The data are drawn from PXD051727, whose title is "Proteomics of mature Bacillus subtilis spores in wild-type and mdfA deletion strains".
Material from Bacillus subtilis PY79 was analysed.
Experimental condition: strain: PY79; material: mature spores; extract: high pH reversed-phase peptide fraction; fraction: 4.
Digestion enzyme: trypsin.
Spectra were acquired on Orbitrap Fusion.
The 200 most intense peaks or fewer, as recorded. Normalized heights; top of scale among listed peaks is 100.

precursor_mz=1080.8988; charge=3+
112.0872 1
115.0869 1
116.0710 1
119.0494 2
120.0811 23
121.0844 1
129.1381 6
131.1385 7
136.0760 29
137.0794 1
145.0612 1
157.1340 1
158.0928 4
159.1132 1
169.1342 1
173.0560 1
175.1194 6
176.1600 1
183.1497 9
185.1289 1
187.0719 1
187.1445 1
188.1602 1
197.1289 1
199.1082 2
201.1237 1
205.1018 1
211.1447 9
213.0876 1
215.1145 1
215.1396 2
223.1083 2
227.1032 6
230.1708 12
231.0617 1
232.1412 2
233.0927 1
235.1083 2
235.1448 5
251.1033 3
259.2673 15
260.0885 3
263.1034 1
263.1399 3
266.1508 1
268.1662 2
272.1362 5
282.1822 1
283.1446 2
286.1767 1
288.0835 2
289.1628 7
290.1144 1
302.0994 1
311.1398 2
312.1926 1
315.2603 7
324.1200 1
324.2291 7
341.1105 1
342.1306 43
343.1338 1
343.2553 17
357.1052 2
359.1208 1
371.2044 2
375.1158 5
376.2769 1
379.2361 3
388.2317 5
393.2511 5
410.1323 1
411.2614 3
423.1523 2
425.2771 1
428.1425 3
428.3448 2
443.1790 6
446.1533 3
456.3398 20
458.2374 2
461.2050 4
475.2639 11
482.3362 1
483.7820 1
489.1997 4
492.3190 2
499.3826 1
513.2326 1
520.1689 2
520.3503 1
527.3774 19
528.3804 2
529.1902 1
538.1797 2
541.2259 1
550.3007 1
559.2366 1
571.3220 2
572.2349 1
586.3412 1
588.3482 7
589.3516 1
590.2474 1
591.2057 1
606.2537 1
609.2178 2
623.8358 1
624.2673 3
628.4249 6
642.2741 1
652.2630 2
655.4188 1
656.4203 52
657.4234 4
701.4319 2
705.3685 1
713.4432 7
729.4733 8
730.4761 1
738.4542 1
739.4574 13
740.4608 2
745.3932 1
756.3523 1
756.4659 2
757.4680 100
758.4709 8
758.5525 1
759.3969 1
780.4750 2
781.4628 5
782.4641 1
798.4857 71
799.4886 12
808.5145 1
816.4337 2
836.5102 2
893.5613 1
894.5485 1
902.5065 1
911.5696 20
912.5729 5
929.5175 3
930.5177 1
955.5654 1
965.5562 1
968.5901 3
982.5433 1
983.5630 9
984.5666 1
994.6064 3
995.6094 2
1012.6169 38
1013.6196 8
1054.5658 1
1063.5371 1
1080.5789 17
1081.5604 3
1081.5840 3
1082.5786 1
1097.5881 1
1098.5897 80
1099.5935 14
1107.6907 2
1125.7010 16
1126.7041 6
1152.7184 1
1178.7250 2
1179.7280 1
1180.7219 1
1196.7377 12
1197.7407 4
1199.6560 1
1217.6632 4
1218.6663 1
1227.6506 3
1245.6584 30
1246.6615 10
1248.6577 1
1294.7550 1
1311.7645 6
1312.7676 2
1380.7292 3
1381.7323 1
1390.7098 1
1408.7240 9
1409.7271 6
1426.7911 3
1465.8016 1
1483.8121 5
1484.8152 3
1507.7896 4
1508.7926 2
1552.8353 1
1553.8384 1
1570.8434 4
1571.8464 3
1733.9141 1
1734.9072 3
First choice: (+229.16)-IIAETPEDFYVYSGDDALTLPILSVGGR
Confidence in the match: high, 99%
PTMs: a TMT 6/10/11-plex tag on the N-terminus
Molecular formula: C145[13C]4H231N32[15N]O47
Calculated mass: 3239.6805 Da
Error: -1.8 ppm
Intensity explained: 88%
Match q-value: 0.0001
Protein match: 4-hydroxy-tetrahydrodipicolinate synthase (dapA, Q04796)
Protein's organism: Bacillus subtilis
Order not fixed by the main ion series: P6-E7
What each peak is:
y1: 175.12
y2: 232.14
y3: 289.16
y4: 388.23
y5: 475.26
y6: 588.35
y7: 701.43
y8: 798.49
y9: 911.57
y10: 1012.62
y11: 1125.70
y12: 1196.74
y13: 1311.76
y14: 1426.79
y15: 1483.81
y16: 1570.84
y17: 1733.91
b1: 343.26
b2: 456.34
b3: 527.38
b4: 656.42
b5: 757.47
b7: 983.56
b8: 1098.59
b9: 1245.66
b10: 1408.72
b11: 1507.79
y1-NH3: 158.09
y2-NH3: 215.11
y3-NH3: 272.14
y4-NH3: 371.20
y5-NH3: 458.24
y6-NH3: 571.32
y8-H2O: 780.48
y8-NH3: 781.46
y9-H2O: 893.56
y9-NH3: 894.55
y10-H2O: 994.61
y11-H2O: 1107.69
y12-H2O: 1178.73
y15-H2O: 1465.80
y16-H2O: 1552.84
y20-NH3++: 1063.54
b5-H2O: 739.46
b6-H2O: 836.51
b7-H2O: 965.56
b9-H2O: 1227.65
b10-H2O: 1390.71
a1: 315.26
a2: 428.34
a3: 499.38
a4: 628.42
a5: 729.47
a7: 955.57
a9: 1217.66
a10: 1380.73
SG internal: 145.06
IA-CO internal: 157.13
GD internal: 173.06
LP-CO internal: 183.15
IA internal: 185.13
DA internal: 187.07
LT-CO internal: 187.14
LT-H2O internal: 197.13
TP internal: 199.11
LS internal: 201.12
LP internal: 211.14
LT internal: 215.14
YS-CO internal: 223.11
PE internal: 227.10
DD internal: 231.06
YS-H2O internal: 233.09
DF-CO internal: 235.11
YV-CO internal: 235.14
YS internal: 251.10
SGD internal: 260.09
DF internal: 263.10
YV internal: 263.14
ALT-H2O internal: 268.17
FY-CO internal: 283.14
ALT internal: 286.18
GDD internal: 288.08
DDA internal: 302.10
FY internal: 311.14
TLP internal: 312.19
PED-H2O internal: 324.12
LPI internal: 324.23
PED internal: 342.13
GDDA internal: 359.12
SGDD internal: 375.12
PILS internal: 411.26
YSGD internal: 423.15
LTLP internal: 425.28
TPED internal: 443.18
PEDF internal: 489.20
YVYS internal: 513.23
PEDFY internal: 652.26
imm(R-NH3): 112.09
imm(F): 120.08
imm(Y): 136.08
tag ion: 230.17
reporter: 129.14
reporter: 131.14
imm(F) M+1: 121.08
imm(Y) M+1: 137.08
PED internal M+1: 343.13
b3 M+1: 528.38
y6 M+1: 589.35
b4 M+1: 657.42
a5 M+1: 730.48
b5-H2O M+1: 740.46
b5 M+1: 758.47
y8-NH3 M+1: 782.46
y8 M+1: 799.49
y9 M+1: 912.57
b7 M+1: 984.57
y10-H2O M+1: 995.61
y10 M+1: 1013.62
b8 M+1: 1099.59
y11 M+1: 1126.70
y12-H2O M+1: 1179.73
y12-H2O M+2: 1180.72
y12 M+1: 1197.74
a9 M+1: 1218.67
b9 M+1: 1246.66
y13 M+1: 1312.77
a10 M+1: 1381.73
b10 M+1: 1409.73
y15 M+1: 1484.82
b11 M+1: 1508.79
y16-H2O M+1: 1553.84
y16 M+1: 1571.85